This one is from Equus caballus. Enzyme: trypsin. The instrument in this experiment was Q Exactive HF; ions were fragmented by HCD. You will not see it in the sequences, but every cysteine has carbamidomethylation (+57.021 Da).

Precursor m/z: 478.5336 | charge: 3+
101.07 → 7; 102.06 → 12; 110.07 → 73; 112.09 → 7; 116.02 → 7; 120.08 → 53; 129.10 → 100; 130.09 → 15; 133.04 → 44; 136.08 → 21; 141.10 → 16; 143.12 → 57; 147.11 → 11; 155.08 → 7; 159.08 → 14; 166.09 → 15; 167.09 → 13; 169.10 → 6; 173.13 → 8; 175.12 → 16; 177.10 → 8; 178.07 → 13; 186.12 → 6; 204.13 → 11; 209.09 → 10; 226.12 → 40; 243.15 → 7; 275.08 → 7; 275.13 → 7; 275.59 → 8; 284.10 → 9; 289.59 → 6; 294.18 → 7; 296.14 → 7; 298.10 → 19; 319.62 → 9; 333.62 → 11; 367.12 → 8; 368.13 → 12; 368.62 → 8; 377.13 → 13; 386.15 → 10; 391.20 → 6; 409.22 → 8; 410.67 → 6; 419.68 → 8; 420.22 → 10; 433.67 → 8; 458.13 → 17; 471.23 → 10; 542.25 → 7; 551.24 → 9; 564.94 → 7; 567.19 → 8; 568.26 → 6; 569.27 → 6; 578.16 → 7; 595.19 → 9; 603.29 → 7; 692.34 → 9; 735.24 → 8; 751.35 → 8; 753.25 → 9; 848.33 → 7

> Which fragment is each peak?
y1 at 166.09 | y2 at 294.18 | y4 at 568.26 | b3 at 458.13 | b4 at 595.19 | b4^2+ at 298.10 | b5^2+ at 333.62 | b6 at 753.25 | b6^2+ at 377.13 | b7^2+ at 433.67 | y3-NH3 at 391.20 | y4-NH3 at 551.24 | y6-NH3 at 751.35 | b6-H2O at 735.24 | b6-H2O^2+ at 368.13 | b7-H2O at 848.33 | a1 at 133.04 | a4 at 567.19 | internal HAS at 296.14 | internal HASL at 409.22 | imm. H at 110.07 | imm. F at 120.08

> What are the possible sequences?
CCHHASLCNKF [firm, 99%]

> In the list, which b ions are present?
b3, b4, b5, b6 and b7.